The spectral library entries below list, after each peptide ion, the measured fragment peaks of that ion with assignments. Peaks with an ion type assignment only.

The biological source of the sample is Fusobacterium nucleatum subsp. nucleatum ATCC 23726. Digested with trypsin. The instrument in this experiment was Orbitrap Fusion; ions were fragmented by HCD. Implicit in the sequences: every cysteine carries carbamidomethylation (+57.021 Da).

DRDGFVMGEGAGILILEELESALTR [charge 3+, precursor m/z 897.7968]
m/z 171.1129 intensiteit 8 = int GI,
m/z 175.1191 intensiteit 22 = y1,
m/z 185.1286 intensiteit 8 = int AL,
m/z 197.1287 intensiteit 9 = int LT-H2O,
m/z 199.1806 intensiteit 22 = int IL-CO,
m/z 215.1393 intensiteit 17 = int LT,
m/z 227.1757 intensiteit 17 = int IL,
m/z 243.1344 intensiteit 26 = int LE,
m/z 244.0930 intensiteit 9 = int GEG,
m/z 259.0928 intensiteit 8 = int EE,
m/z 276.1672 intensiteit 25 = y2,
m/z 284.1974 intensiteit 11 = int GIL,
m/z 372.1778 intensiteit 12 = int LEE,
m/z 375.1333 intensiteit 8 = int MGEG,
m/z 389.2518 intensiteit 23 = y3,
m/z 460.2888 intensiteit 35 = y4,
m/z 532.7285 intensiteit 10 = b10 2+,
m/z 547.3209 intensiteit 68 = y5,
m/z 596.7587 intensiteit 18 = b12 2+,
m/z 653.3015 intensiteit 19 = b13 2+,
m/z 662.3284 intensiteit 9 = a6,
m/z 676.3637 intensiteit 61 = y6,
m/z 690.3222 intensiteit 17 = b6,
m/z 709.8423 intensiteit 11 = b14 2+,
m/z 789.4472 intensiteit 54 = y7,
m/z 821.3622 intensiteit 22 = b7,
m/z 900.4852 intensiteit 11 = y8-H2O,
m/z 918.4906 intensiteit 57 = y8,
m/z 1007.4247 intensiteit 18 = b9,
m/z 1029.5155 intensiteit 9 = y9-H2O,
m/z 1047.5334 intensiteit 88 = y9,
m/z 1064.4456 intensiteit 11 = b10,
m/z 1135.4825 intensiteit 16 = b11,
m/z 1160.6165 intensiteit 93 = y10,
m/z 1192.5057 intensiteit 100 = b12,
m/z 1273.7013 intensiteit 45 = y11,
m/z 1277.5955 intensiteit 31 = a13,
m/z 1305.5923 intensiteit 49 = b13,
m/z 1386.7865 intensiteit 32 = y12,
m/z 1390.6792 intensiteit 20 = a14,
m/z 1418.6747 intensiteit 40 = b14,
m/z 1503.7640 intensiteit 9 = a15,
m/z 1504.7548 intensiteit 10 = a15 iso1,
m/z 1531.7637 intensiteit 17 = b15
Estimated confidence: 0.99

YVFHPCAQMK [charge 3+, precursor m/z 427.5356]
m/z 120.0808 intensiteit 6 = imm(F),
m/z 129.1023 intensiteit 8 = y1-H2O,
m/z 130.0863 intensiteit 5 = y1-NH3,
m/z 136.0757 intensiteit 100 = imm(Y),
m/z 147.1129 intensiteit 7 = y1,
m/z 200.1035 intensiteit 1 = int AQ,
m/z 230.0960 intensiteit 2 = int PC-CO,
m/z 235.1194 intensiteit 1 = int HP,
m/z 235.1445 intensiteit 10 = a2,
m/z 257.1403 intensiteit 6 = int FH-CO,
m/z 258.0910 intensiteit 5 = int PC,
m/z 263.1419 intensiteit 5 = b2,
m/z 278.1546 intensiteit 3 = y2,
m/z 285.1351 intensiteit 12 = int FH,
m/z 329.1284 intensiteit 5 = int PCA,
m/z 360.1344 intensiteit 3 = int CAQ,
m/z 367.6701 intensiteit 2 = y6 2+,
m/z 384.2037 intensiteit 4 = int VFH,
m/z 389.1863 intensiteit 2 = y3-NH3,
m/z 429.1924 intensiteit 2 = b7-H2O 2+,
m/z 436.1996 intensiteit 1 = y7 2+,
m/z 457.1873 intensiteit 8 = int PCAQ,
m/z 477.2497 intensiteit 4 = y4,
m/z 588.2271 intensiteit 1 = int PCAQM,
m/z 637.2803 intensiteit 4 = y5,
m/z 734.3339 intensiteit 13 = y6
Estimated confidence: 0.99

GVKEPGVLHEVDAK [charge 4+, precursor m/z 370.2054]
m/z 129.1023 intensiteit 100 = a2,
m/z 130.0863 intensiteit 18 = y1-NH3,
m/z 147.1129 intensiteit 23 = y1,
m/z 155.0816 intensiteit 7 = int PG,
m/z 157.0972 intensiteit 4 = b2,
m/z 200.1396 intensiteit 4 = y2-H2O,
m/z 201.1236 intensiteit 5 = y2-NH3,
m/z 218.1502 intensiteit 25 = y2,
m/z 223.1555 intensiteit 3 = int LH-CO,
m/z 230.1501 intensiteit 2 = int KE-CO,
m/z 239.1143 intensiteit 4 = int HE-CO,
m/z 240.1346 intensiteit 9 = int KE-H2O,
m/z 249.0987 intensiteit 3 = int HE-H2O,
m/z 251.1506 intensiteit 10 = int LH,
m/z 254.1503 intensiteit 6 = int PGV,
m/z 258.1452 intensiteit 7 = int KE,
m/z 267.1092 intensiteit 12 = int HE,
m/z 285.1928 intensiteit 3 = b3,
m/z 286.1402 intensiteit 3 = int VDA,
m/z 333.1773 intensiteit 5 = y3,
m/z 348.1672 intensiteit 4 = int HEV-H2O,
m/z 349.6777 intensiteit 4 = y6 2+,
m/z 366.1787 intensiteit 3 = int HEV,
m/z 380.1938 intensiteit 7 = int LHE,
m/z 396.2249 intensiteit 3 = b4-H2O,
m/z 414.2354 intensiteit 11 = b4,
m/z 432.2459 intensiteit 5 = y4,
m/z 481.2051 intensiteit 11 = int HEVD,
m/z 543.2789 intensiteit 2 = y5-H2O,
m/z 561.2889 intensiteit 6 = y5,
m/z 698.3482 intensiteit 5 = y6
Estimated confidence: 0.99

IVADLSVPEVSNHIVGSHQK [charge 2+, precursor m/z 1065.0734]
m/z 185.1649 intensiteit 22 = a2,
m/z 201.1234 intensiteit 6 = int LS,
m/z 213.1599 intensiteit 24 = b2,
m/z 229.1186 intensiteit 5 = int DL,
m/z 258.1453 intensiteit 5 = y2-NH3,
m/z 284.1972 intensiteit 7 = b3,
m/z 286.1402 intensiteit 18 = int VAD,
m/z 300.1557 intensiteit 12 = int ADL,
m/z 371.2293 intensiteit 9 = a4,
m/z 387.1879 intensiteit 5 = int ADLS,
m/z 399.2244 intensiteit 30 = b4,
m/z 412.2292 intensiteit 5 = y3,
m/z 556.2844 intensiteit 15 = y5,
m/z 581.3303 intensiteit 9 = b6-H2O,
m/z 599.3406 intensiteit 5 = b6,
m/z 655.3533 intensiteit 18 = y6,
m/z 664.3059 intensiteit 16 = int PEVSNH,
m/z 716.3721 intensiteit 14 = y13 2+,
m/z 768.4384 intensiteit 9 = y7,
m/z 777.4545 intensiteit 11 = b8-H2O,
m/z 905.4955 intensiteit 7 = y8,
m/z 1002.5066 intensiteit 5 = y9-NH3,
m/z 1019.5409 intensiteit 6 = y9,
m/z 1106.5730 intensiteit 13 = y10,
m/z 1205.6417 intensiteit 7 = y11,
m/z 1413.7272 intensiteit 11 = y13-H2O,
m/z 1414.7147 intensiteit 14 = y13-NH3,
m/z 1431.7366 intensiteit 100 = y13,
m/z 1530.8046 intensiteit 6 = y14,
m/z 1617.8376 intensiteit 7 = y15
Estimated confidence: 0.99

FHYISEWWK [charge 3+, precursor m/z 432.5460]
m/z 120.0809 intensiteit 37 = imm(F),
m/z 129.1025 intensiteit 35 = y1-H2O,
m/z 130.0865 intensiteit 17 = y1-NH3,
m/z 136.0759 intensiteit 22 = imm(Y),
m/z 147.1130 intensiteit 24 = y1,
m/z 159.0920 intensiteit 70 = imm(W),
m/z 189.0873 intensiteit 4 = int SE-CO,
m/z 217.0824 intensiteit 4 = int SE,
m/z 257.1403 intensiteit 14 = a2,
m/z 273.1358 intensiteit 8 = int HY-CO,
m/z 285.1353 intensiteit 100 = b2,
m/z 301.1301 intensiteit 12 = int HY,
m/z 316.1661 intensiteit 8 = y2-NH3,
m/z 333.1928 intensiteit 27 = y2,
m/z 345.1718 intensiteit 8 = int WW-CO,
m/z 373.1659 intensiteit 4 = int WW,
m/z 430.1882 intensiteit 7 = b3-H2O,
m/z 448.1987 intensiteit 60 = b3,
m/z 519.2724 intensiteit 9 = y3,
m/z 630.3040 intensiteit 7 = b5-H2O
Estimated confidence: 0.99